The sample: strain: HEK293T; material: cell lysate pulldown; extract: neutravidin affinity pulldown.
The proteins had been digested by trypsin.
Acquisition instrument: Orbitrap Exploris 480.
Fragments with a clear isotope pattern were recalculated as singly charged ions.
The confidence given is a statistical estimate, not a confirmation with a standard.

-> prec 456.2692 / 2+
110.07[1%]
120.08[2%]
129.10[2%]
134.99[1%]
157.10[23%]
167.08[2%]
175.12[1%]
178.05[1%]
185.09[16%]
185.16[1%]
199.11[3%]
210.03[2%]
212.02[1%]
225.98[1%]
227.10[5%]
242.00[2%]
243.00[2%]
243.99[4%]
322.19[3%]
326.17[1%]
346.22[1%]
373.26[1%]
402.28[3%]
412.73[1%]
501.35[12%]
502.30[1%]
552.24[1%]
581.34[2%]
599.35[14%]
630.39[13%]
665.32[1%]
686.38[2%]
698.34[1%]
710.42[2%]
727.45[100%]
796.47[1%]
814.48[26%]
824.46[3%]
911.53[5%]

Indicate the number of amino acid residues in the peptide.
8 amino acid residues.

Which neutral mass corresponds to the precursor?
Using (m/z − 1.00728) × 2, the mass is 910.524 Da.

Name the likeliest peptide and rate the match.
PSPEVVRK, 0.99

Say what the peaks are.
727.45: y6; 814.48: y7; 157.10: a2; 185.09: b2; 630.39: y5; 501.35: y4; 227.10: int(PE); 911.53: precursor; 199.11: int(PE-CO); 402.28: y3; 129.10: y1-H2O; 710.42: y6-NH3; 581.34: int(PEVVR); 167.08: b2-H2O; 326.17: int(PEV); 796.47: y7-H2O

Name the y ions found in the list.
y3, y4, y5, y6 and y7.

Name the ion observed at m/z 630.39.
The identity of the m/z 630.39 peak is y5: the last 5 residues (EVVRK), charge 1+.

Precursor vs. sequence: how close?
The calculated m/z comes out at 456.2691, for an error of +0.3 ppm.